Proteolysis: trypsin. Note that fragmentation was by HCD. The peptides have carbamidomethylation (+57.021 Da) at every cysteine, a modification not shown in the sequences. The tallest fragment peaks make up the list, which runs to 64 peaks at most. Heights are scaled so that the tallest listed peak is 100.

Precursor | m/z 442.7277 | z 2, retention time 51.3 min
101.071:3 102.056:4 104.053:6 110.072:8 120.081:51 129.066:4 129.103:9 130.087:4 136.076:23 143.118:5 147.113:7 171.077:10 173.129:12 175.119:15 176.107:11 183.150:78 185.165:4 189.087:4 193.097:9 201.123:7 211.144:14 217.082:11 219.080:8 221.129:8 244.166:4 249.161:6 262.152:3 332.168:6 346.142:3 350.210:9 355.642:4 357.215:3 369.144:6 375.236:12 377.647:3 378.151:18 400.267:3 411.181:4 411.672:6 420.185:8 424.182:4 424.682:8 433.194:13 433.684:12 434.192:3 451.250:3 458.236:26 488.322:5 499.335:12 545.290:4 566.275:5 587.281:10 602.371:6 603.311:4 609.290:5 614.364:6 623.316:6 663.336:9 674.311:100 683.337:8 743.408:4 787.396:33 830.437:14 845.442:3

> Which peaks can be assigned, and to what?
y1 +R 175.119, y4 +GPE 458.236, y5 +E 587.281, y6 +S 674.311, y7 +I 787.396, b2 +PI 211.144, a2 183.150, Imm-E 102.056

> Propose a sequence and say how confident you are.
PISEGPER
How sure: 99%
Other candidates: none in contention